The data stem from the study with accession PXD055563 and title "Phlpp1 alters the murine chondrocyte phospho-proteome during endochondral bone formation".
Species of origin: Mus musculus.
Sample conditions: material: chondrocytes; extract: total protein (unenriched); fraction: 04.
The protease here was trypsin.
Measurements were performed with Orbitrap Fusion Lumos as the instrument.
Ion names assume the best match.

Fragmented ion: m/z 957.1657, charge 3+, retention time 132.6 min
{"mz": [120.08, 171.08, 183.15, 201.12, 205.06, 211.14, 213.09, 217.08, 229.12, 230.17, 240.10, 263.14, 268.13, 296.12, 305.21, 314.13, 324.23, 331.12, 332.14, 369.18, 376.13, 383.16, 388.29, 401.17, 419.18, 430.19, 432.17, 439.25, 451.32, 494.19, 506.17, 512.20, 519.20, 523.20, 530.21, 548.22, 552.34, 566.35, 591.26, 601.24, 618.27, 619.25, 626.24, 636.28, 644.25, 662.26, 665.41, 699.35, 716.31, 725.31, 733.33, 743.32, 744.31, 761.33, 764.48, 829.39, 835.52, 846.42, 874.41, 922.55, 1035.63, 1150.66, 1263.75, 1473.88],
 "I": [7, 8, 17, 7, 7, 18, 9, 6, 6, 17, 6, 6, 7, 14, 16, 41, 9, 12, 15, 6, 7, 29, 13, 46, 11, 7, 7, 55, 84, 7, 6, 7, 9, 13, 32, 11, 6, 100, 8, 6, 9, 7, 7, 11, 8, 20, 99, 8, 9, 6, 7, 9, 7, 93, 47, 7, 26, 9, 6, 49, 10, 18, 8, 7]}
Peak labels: [(451.32, "y1 +K[TMTpro]"), (566.35, "y2 +D"), (665.41, "y3 +V"), (764.48, "y4 +V"), (835.52, "y5 +A"), (922.55, "y6 +S"), (1035.63, "y7 +I"), (1150.66, "y8 +D"), (1263.75, "y9 +L"), (1473.88, "y11 +PL"), (332.14, "b3 +[Acetyl]-TST"), (419.18, "b4 +S"), (548.22, "b5 +E"), (662.26, "b6 +N"), (761.33, "b7 +V"), (874.41, "b8 +L"), (213.09, "b2-H2O"), (314.13, "b3-H2O"), (401.17, "b4-H2O"), (530.21, "b5-H2O"), (644.25, "b6-H2O"), (743.32, "b7-H2O"), (744.31, "b7-NH3"), (733.33, "a7"), (846.42, "a8"), (183.15, "int PL-CO"), (201.12, "int IS"), (205.06, "int GM[Oxidation]"), (211.14, "int PL"), (217.08, "int SE"), (229.12, "int LD"), (324.23, "int PLL"), (331.12, "int SEN"), (376.13, "int GM[Oxidation]GN"), (430.19, "int SENV"), (432.17, "int TSEN"), (439.25, "int PLLD"), (552.34, "int PLLDI"), (120.08, "imm. F"), (305.21, "tag ion")]
Assignment: [Acetyl]-TSTSENVLFGM[Oxidation]GNPLLDISAVVDK[TMTpro]
Probability: 99%
Elemental formula: C119[13C]7H206N28[15N]2O43S
Calculated monoisotopic mass: 2868.4751 Da
Matched intensity: 81%
Bond coverage: 16 of 23
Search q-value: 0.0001
Protein match: Isoform 2 of Adenosine kinase (Adk, P55264-2)
Residues: 2-25
Protein's organism: Mus musculus
Neutral mass: 2868.475 Da